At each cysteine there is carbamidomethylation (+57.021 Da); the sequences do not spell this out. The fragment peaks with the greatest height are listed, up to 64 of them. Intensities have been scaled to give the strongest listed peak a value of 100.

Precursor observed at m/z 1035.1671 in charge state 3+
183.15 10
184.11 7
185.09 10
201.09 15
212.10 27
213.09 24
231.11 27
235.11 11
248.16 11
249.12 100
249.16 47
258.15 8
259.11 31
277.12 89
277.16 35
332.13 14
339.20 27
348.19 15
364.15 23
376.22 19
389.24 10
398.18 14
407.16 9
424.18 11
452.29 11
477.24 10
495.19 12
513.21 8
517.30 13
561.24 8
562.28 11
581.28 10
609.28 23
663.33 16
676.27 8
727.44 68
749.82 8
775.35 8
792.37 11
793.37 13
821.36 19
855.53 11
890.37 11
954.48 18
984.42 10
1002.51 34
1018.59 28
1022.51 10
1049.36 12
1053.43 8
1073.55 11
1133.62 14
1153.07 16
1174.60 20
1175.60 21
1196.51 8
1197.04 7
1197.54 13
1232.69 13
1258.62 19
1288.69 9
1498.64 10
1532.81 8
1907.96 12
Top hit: EFVPDPNPYHPYDHYVDYKPIQIEK (prob. 0.99)
Modifications: none
Precursor error: +1.0 ppm
Intensity explained: 56%
Bond coverage: 12 of 24
Species: Fusobacterium nucleatum
Neutral mass: 3102.479 Da
Stretches of unproven order: E1-F2, V3-D5, P6-N7, P8-H10, P11-D13, H14-Y15, P20-I21, I23-K25
Ions assigned: a2 249.12 | b2 277.12 | y6 727.44 | b2-H2O 259.11 | y8 1018.59 | int PIQ 339.20 | int PN 212.10 | int PD 213.09 | int PNPYH 609.28 | y20++ 1258.62 | y15++ 954.48 | y18++ 1153.07 | a3 348.19 | int PYH 398.18 | y9 1133.62 | y4 517.30 | y10 1232.69 | y15 1907.96 | int PDPN 424.18 | y7 855.53 | int PIQI 452.29 | int PD-CO 185.09 | y3 389.24 | y2-H2O 258.15 | y12 1532.81 | int PYDHYV 775.35 | int YHPY 561.24 | int PYDHY 676.27 | int HPYD 513.21 | int PN-CO 184.11

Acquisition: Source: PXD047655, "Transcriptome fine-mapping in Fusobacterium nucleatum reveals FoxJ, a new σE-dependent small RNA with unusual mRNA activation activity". organism=Fusobacterium nucleatum subsp. nucleatum ATCC 23726. Sample details: strain: ATCC 23726; material: cells; genome: NZ_CP028109.1. The digest was prepared with trypsin. MS/MS on Orbitrap Fusion, fragmentation by HCD.